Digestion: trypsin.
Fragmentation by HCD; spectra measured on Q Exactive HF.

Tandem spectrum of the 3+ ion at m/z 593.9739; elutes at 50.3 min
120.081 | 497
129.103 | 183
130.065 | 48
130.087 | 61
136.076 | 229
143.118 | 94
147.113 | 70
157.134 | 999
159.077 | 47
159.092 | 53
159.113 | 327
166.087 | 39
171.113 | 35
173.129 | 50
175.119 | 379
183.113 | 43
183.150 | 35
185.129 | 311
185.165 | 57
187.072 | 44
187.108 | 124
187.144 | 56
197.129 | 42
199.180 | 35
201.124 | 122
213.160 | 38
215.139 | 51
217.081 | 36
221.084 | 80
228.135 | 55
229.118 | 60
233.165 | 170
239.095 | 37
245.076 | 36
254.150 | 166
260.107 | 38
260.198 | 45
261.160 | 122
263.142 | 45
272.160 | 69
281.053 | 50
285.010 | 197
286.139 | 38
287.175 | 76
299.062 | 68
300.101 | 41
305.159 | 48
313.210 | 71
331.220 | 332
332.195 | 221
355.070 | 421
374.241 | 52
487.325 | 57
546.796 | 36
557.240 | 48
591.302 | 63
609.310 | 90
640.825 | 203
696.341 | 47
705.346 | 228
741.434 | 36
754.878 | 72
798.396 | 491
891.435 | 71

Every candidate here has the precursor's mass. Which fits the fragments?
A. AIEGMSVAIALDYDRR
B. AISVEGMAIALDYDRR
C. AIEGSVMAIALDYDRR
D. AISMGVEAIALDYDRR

The answer is B, AISVEGMAIALDYDRR. Totals of matched b and y ions: 7 for A, 11 for B, 7 for C and 9 for D.

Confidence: firm
Fragment matches:
157.134	a2
798.396	y14++
175.119	y1
331.220	y2
159.113	int(SV-CO)
185.129	b2
136.076	Y immonium
705.346	y12++
640.825	y11++
254.150	b3-H2O
187.108	int(SV)
201.124	int(IS)
609.310	y4
754.878	y13++
891.435	y7-NH3
313.210	y2-H2O
272.160	b3
591.302	y4-H2O
229.118	int(VE)
173.129	int(IS-CO)
305.159	y4++
696.341	y12-H2O++
159.077	int(EG-CO)
187.072	int(EG)
183.113	int(IS-H2O)
260.107	int(GMA)
286.139	int(VEG)
546.796	y9++